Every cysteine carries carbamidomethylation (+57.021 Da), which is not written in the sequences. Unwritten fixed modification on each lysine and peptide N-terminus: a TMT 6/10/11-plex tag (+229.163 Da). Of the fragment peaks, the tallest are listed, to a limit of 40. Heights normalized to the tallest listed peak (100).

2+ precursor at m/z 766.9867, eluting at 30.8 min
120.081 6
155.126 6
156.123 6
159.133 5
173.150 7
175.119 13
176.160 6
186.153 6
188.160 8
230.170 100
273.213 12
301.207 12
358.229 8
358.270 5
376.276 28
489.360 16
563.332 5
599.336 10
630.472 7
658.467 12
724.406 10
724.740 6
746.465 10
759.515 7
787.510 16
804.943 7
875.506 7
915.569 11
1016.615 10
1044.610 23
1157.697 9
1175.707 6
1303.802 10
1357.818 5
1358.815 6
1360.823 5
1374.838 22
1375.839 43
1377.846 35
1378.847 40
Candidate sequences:
- AKEQELK 99%
PTMs: only the fixed ones | Formula: C60[13C]12H124N13[15N]3O19 | Error: +3.0 ppm | Bonds covered: 6 of 6 | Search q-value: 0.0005 | Protein match: Titin (Ttn, A2ASS6) | Residues: 485-491 | Species: Mus musculus
Fragment annotation: tag ion 230.170; a1 273.213; b1 301.207; y1 376.276; y2 489.360; a2 630.472; b2 658.467; y4 746.465; a3 759.515; b3 787.510; y5 875.506; b4 915.569; a5 1016.615; b5 1044.610; b6 1157.697

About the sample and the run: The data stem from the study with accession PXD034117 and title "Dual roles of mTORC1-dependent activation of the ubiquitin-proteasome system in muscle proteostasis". Biological source: Mus musculus. The sample: material: skeletal muscle. The digestion used trypsin. The data come from Q Exactive HF.